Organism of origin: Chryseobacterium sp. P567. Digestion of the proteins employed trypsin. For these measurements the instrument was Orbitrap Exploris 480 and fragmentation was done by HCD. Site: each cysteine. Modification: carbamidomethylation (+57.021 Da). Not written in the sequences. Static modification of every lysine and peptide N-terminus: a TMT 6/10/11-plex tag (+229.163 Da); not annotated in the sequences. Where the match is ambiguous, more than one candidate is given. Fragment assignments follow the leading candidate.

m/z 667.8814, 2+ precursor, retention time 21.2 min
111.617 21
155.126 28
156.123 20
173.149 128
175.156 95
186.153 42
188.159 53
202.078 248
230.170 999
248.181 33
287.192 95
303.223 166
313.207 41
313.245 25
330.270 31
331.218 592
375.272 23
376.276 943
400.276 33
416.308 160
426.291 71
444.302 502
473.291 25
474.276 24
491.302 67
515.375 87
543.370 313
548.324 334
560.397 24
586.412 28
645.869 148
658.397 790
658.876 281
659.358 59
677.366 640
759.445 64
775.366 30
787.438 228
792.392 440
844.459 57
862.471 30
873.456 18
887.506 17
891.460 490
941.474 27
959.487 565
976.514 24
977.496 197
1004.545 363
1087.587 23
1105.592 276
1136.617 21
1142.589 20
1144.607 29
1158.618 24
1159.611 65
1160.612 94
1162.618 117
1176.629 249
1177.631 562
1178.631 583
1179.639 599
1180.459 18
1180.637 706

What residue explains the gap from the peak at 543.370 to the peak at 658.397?
A gap of 115.027 fits aspartate (D), residue mass 115.027.

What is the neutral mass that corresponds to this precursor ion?
That works out to 1333.748 Da: (m/z − 1.00728) × 2.

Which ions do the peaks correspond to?
230.170 → intact tag
303.223 → a1
331.218 → b1
376.276 → y1
416.308 → a2
426.291 → b2-H2O
444.302 → b2
473.291 → y2-H2O
474.276 → y2-NH3
491.302 → y2
515.375 → a3
543.370 → b3
548.324 → y3
658.397 → b4
658.876 → parent-H2O^2
659.358 → y4-H2O
677.366 → y4
759.445 → a5
775.366 → y5-NH3
787.438 → b5
792.392 → y5
844.459 → b6
873.456 → y6-H2O
891.460 → y6
941.474 → b7-H2O
959.487 → b7
1004.545 → y7

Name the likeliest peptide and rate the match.
1. TIVDEGDK - confident, 99%

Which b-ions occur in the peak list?
b1, b2, b3, b4, b5, b6 and b7.